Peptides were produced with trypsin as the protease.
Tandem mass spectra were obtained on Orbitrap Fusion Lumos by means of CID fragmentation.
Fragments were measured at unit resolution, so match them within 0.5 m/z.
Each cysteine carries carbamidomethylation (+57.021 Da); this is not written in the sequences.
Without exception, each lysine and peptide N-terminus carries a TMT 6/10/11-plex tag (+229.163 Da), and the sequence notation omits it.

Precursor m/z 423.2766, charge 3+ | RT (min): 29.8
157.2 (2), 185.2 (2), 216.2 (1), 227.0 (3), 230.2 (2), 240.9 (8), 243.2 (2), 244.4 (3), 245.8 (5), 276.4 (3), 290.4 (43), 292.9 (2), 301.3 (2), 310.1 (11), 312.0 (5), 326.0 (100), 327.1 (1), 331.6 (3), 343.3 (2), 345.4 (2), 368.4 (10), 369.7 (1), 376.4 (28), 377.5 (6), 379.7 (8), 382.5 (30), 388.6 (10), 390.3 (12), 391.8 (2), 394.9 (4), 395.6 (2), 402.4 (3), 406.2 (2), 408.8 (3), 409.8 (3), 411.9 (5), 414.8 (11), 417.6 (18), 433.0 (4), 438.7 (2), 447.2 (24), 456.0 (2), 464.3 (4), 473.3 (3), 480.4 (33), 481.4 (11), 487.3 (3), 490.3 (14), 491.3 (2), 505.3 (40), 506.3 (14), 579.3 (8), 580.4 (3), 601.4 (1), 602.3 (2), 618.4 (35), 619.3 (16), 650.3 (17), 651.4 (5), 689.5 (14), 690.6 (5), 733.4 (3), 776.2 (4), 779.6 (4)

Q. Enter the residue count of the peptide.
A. 7 residues long.

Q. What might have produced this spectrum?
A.
#1 IHVALEK (confidence 99%)

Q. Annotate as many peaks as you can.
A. 290.4 b3^2+ | 310.1 y3^2+ | 326.0 b4^2+ | 345.4 y4^2+ | 376.4 y1 | 377.5 y1 13C | 382.5 b5^2+ | 394.9 y5^2+ | 417.6 p-18^3+ | 447.2 b6^2+ | 480.4 b2 | 481.4 b2 13C | 505.3 y2 | 506.3 y2 13C | 579.3 b3 | 580.4 b3 13C | 618.4 y3 | 619.3 y3 13C | 650.3 b4 | 651.4 b4 13C | 689.5 y4 | 690.6 y4 13C

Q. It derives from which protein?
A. E3 ubiquitin-protein ligase TRIM21 (Trim21, Q921V6), residues 143 to 149.

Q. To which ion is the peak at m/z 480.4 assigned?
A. mz=480.4; ion=b2; description=the first 2 residues (IH), charge 1+

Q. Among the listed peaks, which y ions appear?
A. y1, y2, y3, y4 and y5.

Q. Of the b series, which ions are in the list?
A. b2, b3, b4, b5 and b6.